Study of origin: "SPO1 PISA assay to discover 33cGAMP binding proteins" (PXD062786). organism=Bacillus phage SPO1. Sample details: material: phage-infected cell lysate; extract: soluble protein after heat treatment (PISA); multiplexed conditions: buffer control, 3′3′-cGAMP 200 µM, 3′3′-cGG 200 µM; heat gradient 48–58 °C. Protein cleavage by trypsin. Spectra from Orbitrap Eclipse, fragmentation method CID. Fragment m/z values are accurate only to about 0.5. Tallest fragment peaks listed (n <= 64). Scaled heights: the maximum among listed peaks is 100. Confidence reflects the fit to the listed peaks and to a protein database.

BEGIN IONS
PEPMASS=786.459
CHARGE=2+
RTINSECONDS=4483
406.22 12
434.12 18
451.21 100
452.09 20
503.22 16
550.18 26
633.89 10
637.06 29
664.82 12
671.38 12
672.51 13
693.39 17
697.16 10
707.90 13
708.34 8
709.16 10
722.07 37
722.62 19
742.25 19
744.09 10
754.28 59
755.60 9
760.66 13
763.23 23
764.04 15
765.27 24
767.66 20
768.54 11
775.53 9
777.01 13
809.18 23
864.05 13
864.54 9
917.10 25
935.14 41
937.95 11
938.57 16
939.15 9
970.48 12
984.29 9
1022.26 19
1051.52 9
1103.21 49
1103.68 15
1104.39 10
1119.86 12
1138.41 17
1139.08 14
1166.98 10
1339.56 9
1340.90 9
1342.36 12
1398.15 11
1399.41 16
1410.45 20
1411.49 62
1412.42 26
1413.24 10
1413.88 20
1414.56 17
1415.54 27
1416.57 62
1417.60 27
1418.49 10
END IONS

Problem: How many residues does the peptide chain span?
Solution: 9 residues in total.

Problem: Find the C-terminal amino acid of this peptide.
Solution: Lysine [K].

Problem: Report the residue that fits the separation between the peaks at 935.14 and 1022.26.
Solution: The residue mass of serine (S) is 87.03, which matches the gap of 87.12.

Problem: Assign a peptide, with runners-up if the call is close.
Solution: [+304.2071]-ESLETASVK[+304.2071] - 99%

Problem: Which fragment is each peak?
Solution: b_1 434.12 | y_1 451.21 | y_1 13C 452.09 | y_2 550.18 | y_3 637.06 | y_4 708.34 | b_4 763.23 | y_5 809.18 | b_6 935.14 | b_7 1022.26 | y_7 1051.52 | y_8 1138.41

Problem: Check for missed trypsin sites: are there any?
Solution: No.

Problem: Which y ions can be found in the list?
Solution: y1, y2, y3, y4, y5, y7 and y8.

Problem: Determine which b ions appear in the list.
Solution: b1, b4, b6 and b7.

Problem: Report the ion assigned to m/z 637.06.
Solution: The signal at m/z 637.06 corresponds to y_3, namely the last 3 residues (SVK), charge 1+.